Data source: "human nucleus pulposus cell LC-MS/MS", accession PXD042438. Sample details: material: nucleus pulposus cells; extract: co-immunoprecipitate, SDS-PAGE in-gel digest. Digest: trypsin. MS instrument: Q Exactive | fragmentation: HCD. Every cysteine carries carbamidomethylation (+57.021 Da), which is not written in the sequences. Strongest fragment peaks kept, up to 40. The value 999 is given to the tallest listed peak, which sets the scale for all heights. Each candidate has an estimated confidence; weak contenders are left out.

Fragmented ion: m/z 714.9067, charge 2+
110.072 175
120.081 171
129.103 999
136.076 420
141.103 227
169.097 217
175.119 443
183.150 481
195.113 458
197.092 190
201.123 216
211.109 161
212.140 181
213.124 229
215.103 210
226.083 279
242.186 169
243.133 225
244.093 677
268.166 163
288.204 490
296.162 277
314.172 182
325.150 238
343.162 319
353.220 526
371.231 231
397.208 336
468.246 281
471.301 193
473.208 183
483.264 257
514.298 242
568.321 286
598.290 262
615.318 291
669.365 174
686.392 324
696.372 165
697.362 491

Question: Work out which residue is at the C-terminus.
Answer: Arginine, symbol R.

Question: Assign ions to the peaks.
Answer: 175.119 y1, 288.204 y2, 514.298 y4, 371.231 y6²⁺, 215.103 b2, 314.172 b3, 197.092 b2-H2O, 296.162 b3-H2O, 397.208 b4-H2O, 468.246 b5-H2O

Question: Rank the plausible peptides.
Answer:
  (ac)-ATVTATTKVPEIR (confidence 85%)